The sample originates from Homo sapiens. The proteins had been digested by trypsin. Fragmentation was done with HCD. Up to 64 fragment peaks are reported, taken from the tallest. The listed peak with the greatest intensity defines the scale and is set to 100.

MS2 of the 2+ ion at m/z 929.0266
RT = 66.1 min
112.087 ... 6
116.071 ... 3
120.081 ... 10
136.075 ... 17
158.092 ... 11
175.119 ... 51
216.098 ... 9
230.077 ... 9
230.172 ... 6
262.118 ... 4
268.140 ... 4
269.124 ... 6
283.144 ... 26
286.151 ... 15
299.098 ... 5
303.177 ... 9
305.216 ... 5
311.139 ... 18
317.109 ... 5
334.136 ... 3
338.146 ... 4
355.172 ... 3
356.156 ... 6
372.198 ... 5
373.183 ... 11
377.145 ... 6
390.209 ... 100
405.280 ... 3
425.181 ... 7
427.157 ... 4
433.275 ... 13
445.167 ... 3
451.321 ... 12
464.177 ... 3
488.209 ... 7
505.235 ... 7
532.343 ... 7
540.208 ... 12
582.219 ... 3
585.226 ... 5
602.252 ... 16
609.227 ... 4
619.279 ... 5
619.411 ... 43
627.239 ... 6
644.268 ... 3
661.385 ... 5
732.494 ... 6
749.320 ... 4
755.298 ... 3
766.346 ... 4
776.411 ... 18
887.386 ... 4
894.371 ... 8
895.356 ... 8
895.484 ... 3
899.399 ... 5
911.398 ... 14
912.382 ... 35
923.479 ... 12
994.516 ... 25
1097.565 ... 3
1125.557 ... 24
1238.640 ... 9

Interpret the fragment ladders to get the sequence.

The 2+ precursor ion, m/z 929.0266, has neutral mass 1856.039 Da.

y series from the C-terminal end, starting value H2O + H+ (19.018):
y1 451.321: +432.303 = K(+304.21)
y3 619.411: +168.090 = a gap (could be A + P, in either order)
y4 732.494: +113.083 = L/I
Remaining mass between the last y ion and MH+: 1124.55 = a gap of unknown composition

b ions: N-terminus first, starting mass one proton (1.007):
b1 433.275: +432.268 = Q with the terminal +304.21
b2 532.343: +99.068 = V
b3 661.385: +129.042 = E
b4 776.411: +115.026 = D
b5 923.479: +147.068 = F
b6 994.516: +71.037 = A
b7 1125.557: +131.041 = M
b8 1238.640: +113.083 = L/I
Mass difference, last b ion to MH+ minus H2O: 600.40 = a gap of unknown composition

These singly charged ions give only part of the sequence: [+304.2071]-QVEDFAML[gap 168.090]K[+304.2071]. Read L as L or I.

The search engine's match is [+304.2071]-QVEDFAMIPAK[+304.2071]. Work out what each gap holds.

PA accounts for the 168.090 gap (calc. 168.090).
Whole peptide: calculated 1856.036 Da, measured 1856.039.

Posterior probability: 0.99
Fragment assignments: 619.411 is y3 | 994.516 is b6 | 1125.557 is b7 | 776.411 is b4 | 433.275 is b1 | 451.321 is y1 | 923.479 is b5 | 120.081 is immonium F | 1238.640 is b8 | 532.343 is b2 | 732.494 is y4 | 305.216 is intact tag | 661.385 is b3 | 405.280 is a1 | 1097.565 is a7 | 895.484 is a5